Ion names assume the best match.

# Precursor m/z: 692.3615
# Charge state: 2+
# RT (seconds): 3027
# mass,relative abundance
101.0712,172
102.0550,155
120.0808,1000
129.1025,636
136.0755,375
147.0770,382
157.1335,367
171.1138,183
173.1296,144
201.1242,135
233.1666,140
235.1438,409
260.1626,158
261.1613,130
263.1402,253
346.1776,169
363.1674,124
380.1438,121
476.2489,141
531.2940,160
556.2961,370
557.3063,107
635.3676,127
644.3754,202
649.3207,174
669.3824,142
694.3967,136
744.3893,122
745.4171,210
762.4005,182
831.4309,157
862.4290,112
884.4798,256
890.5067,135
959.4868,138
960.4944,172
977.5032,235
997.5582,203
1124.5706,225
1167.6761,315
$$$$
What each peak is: imm Q at 101.0712; imm E at 102.0550; imm F at 120.0808; imm Y at 136.0755; y2 at 147.0770; LG internal at 171.1138; VT-28 internal at 173.1296; VT internal at 201.1242; FL-28 internal at 233.1666; a2 at 235.1438; y3 at 260.1626; FL internal at 261.1613; b2 at 263.1402; b3-18 at 346.1776; SQF internal at 363.1674; LSQF internal at 476.2489; b6 at 649.3207; b7-18 at 744.3893; b7 at 762.4005; b8-18 at 831.4309; b9-18 at 959.4868; b9 at 977.5032; b10 at 1124.5706
Sequence: YVTVGELSQFLGA [almost certain]
Chemical formula: C64H98N14O20
Error: +0.2 ppm
Share of listed intensity explained: 58%
Organism: Methanococcus maripaludis
Peptide ends: one end was not made by the enzyme
Order not shown by the fragments: Y1-V2, T3-E6, S8-Q9, G12-A13

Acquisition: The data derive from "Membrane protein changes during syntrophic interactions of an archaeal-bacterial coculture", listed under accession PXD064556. The study covers Nitratidesulfovibrio vulgaris str. Hildenborough and Methanococcus maripaludis S2. The sample: treatment: monoculture; material: whole cells; medium: CCMA medium, anaerobic, 37 °C; time: stationary phase. The proteins had been digested by trypsin. The spectra come from Orbitrap Exploris 480, and fragmentation was by HCD.